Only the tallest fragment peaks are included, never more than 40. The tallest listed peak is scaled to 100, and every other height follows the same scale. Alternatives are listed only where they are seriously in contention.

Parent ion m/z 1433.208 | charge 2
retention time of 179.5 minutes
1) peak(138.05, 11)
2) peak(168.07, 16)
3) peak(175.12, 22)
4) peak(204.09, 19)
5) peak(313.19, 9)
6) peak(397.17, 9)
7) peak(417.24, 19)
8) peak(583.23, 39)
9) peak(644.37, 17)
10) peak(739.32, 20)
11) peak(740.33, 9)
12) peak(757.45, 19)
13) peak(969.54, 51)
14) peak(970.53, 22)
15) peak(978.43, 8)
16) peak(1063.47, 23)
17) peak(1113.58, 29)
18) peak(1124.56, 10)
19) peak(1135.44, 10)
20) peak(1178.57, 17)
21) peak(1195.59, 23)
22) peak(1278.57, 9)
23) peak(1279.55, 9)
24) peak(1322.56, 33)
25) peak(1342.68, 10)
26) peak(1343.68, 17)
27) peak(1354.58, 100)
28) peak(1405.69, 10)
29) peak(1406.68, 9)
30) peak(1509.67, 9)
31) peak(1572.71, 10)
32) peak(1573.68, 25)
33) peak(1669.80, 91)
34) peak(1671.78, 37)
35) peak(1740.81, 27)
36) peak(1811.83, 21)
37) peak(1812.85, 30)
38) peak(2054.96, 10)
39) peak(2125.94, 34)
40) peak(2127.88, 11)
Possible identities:
- ALQAGQLENQAAPDDTQGSPDLGAVELR isolated at M+1: 90%
Mods: none
Formula: C119H194N36O46
Theoretical neutral mass: 2863.3948 Da
Bonds covered: 11 of 27
Taxon: Homo sapiens
Residues the ladder does not order: A1-Q3, A4-Q10, P13-D15, T16-Q17, G18-S19, P20-D21, G23-V25, E26-L27
Identified fragments:
175.12,y1
313.19,b3
417.24,y3
644.37,y6
757.45,y7
969.54,y9
1113.58,y11
1124.56,b11
1178.57,b12-NH3
1195.59,b12
1342.68,y13
1343.68,y13 13C
1669.80,y16
1740.81,y17
1811.83,y18

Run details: Origin (species): Homo sapiens. Sample details: fraction: 10. The digesting enzyme was trypsin. Precursor fragmentation: HCD.